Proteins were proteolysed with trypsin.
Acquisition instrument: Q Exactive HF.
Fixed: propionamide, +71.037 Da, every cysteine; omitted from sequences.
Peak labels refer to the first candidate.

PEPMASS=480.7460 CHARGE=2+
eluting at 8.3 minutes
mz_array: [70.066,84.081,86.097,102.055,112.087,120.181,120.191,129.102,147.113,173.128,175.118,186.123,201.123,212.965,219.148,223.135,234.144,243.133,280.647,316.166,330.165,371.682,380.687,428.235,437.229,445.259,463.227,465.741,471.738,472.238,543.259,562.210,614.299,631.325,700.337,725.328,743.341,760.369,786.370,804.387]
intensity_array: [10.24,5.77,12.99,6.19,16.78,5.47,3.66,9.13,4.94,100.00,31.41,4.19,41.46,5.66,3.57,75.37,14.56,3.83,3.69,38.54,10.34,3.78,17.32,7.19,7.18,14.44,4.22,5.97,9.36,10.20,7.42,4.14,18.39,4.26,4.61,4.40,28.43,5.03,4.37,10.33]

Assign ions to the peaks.
y1: 175.118
y3: 445.259
y4++: 280.647
y5: 631.325
y5++: 316.166
y6: 760.369
y6++: 380.687
y7++: 437.229
b2: 201.123
b3: 330.165
b7: 786.370
y3-NH3: 428.235
y4-NH3: 543.259
y5-NH3: 614.299
y6-NH3: 743.341
y6-H2O++: 371.682
a2: 173.128
precursor-H2O++: 471.738
int(LE): 243.133
Imm-L/I: 86.097
Imm-E: 102.055
Imm-R-NH3: 112.087
precursor-H2O++ isotope: 472.238

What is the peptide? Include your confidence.
1) SLEADNRR (prob. 0.99)

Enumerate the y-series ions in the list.
y1, y3, y4, y5, y6 and y7.

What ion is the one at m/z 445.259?
m/z 445.259 is y3: the last 3 residues (NRR), charge 1+.

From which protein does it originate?
KRT18 protein (KRT18, A6H7D3), residues 112 to 119.

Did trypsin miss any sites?
1 in total, after R7.